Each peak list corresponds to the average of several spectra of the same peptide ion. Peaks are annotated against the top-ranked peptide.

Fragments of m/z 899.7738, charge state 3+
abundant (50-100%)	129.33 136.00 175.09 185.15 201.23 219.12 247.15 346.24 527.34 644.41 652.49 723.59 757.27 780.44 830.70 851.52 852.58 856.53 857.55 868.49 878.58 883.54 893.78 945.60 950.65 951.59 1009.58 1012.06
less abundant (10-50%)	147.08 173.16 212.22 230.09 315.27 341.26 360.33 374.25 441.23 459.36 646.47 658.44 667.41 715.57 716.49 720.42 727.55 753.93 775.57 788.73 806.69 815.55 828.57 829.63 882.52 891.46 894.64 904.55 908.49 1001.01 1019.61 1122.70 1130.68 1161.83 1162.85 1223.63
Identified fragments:
147.08: y1
652.49: y5
780.44: y6
908.49: y7
1009.58: y8
1122.70: y9
1223.63: y10
247.15: b2
346.24: b3
646.47: b6
788.73: b16++
219.12: a2
Ranking:
#1 M(+15.99)VVAQTVETGAQTAATLTQQTEQM(+15.99)K (good)
Elemental formula: C110H189N31O43S2
Calculated monoisotopic mass: 2696.2997 Da
Intensity explained: 21%
Bonds covered: 10 of 24
Residues the ladder does not order: M1-V2, A4-T6, V7-A15, T21-M24

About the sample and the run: This sample is of Zea mays origin. The peptide ions were fragmented by HCD. Fragment tolerance: 0.5 m/z.